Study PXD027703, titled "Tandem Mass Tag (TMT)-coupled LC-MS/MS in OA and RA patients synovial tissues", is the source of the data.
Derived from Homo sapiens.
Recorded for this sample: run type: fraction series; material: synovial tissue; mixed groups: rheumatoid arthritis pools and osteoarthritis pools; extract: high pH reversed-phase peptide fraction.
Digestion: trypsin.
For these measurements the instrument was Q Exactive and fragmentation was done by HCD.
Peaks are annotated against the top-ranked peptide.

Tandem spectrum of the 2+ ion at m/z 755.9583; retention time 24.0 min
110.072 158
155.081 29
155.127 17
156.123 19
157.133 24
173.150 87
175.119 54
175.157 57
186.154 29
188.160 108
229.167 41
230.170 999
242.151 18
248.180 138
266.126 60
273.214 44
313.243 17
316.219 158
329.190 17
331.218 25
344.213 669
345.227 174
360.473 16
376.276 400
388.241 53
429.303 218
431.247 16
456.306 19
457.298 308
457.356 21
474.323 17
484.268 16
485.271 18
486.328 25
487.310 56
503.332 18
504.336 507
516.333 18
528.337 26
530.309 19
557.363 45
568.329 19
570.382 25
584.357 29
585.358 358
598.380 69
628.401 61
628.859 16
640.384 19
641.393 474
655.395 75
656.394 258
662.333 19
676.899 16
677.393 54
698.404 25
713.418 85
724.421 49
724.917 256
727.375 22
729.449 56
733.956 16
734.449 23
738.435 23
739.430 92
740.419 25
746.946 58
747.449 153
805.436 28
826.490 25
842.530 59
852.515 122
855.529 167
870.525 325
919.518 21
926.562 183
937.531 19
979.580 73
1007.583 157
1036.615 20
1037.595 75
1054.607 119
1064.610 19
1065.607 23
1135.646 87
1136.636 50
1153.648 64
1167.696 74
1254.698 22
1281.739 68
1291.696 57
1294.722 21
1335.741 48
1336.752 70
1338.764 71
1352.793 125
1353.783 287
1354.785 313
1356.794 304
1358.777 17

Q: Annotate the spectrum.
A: 376.276 = y1 +K[+229.1629]; 504.336 = y2 +Q; 641.393 = y3 +H; 855.529 = y5 +TL; 926.562 = y6 +A; 1167.696 = y8 +IQ; 584.357 = y8 2+; 344.213 = b1 +[+229.1629]-N; 457.298 = b2 +I; 585.358 = b3 +Q; 656.394 = b4 +A; 870.525 = b6 +TL; 1007.583 = b7 +H; 1135.646 = b8 +Q; 568.329 = b8 2+; 486.328 = y2-H2O; 487.310 = y2-NH3; 1036.615 = y7-H2O; 1037.595 = y7-NH3; 739.430 = b5-H2O; 740.419 = b5-NH3; 852.515 = b6-H2O; 316.219 = a1; 429.303 = a2; 557.363 = a3; 628.401 = a4; 842.530 = a6; 747.449 = p-NH3 2+; 242.151 = int. IQ; 266.126 = int. HQ; 110.072 = imm(H); 230.170 = cleaved tag

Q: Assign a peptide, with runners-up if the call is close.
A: [+229.1629]-NIQATLHQK[+229.1629]
Probability correct: 99%

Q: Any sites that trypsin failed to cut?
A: No missed cleavages.

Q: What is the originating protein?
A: Early endosome antigen 1 (EEA1, Q15075), residues 334 to 342.